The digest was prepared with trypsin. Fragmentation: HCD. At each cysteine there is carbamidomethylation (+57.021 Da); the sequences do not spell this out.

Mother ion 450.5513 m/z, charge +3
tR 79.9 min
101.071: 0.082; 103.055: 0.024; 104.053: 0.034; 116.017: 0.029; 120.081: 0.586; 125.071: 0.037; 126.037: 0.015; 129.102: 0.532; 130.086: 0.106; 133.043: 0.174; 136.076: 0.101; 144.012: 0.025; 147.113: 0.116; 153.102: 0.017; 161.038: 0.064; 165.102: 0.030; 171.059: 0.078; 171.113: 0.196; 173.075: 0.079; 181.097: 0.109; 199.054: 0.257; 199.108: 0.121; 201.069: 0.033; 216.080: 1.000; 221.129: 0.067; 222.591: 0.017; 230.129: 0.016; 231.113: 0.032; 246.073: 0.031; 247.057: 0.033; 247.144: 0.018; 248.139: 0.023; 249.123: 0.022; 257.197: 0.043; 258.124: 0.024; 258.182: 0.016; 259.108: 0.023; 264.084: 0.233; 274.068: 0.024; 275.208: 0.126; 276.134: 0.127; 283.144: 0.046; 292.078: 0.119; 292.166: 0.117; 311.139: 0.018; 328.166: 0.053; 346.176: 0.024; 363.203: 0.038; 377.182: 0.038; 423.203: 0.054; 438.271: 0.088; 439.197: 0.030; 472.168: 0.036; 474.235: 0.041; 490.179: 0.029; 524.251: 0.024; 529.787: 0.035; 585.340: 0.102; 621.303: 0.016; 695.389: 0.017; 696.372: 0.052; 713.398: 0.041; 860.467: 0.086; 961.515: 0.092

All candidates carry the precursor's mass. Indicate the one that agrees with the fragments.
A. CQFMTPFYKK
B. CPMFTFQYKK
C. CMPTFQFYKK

The answer is CMPTFQFYKK, option C. Ion types: b and y; matched: 4 for A, 5 for B and 10 for C.

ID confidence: 99%
Labelled peaks: immonium Q = 101.07, immonium M = 104.05, immonium F = 120.08, y1-H2O = 129.10, y1-NH3 = 130.09, a1 = 133.04, immonium Y = 136.08, y1 = 147.11, y2-H2O = 257.20, y2-NH3 = 258.18, a2 = 264.08, b2-H2O = 274.07, y2 = 275.21, b2 = 292.08, internal-PTF-H2O = 328.17, internal-PTF = 346.18, internal-TFQ = 377.18, internal-FQF = 423.20, y3 = 438.27, internal-QFY = 439.20, b4-H2O = 472.17, internal-PTFQ = 474.24, b4 = 490.18, internal-TFQF = 524.25, y8++ = 529.79, y4 = 585.34, internal-PTFQF = 621.30, y5-NH3 = 696.37, y5 = 713.40, y6 = 860.47, y7 = 961.52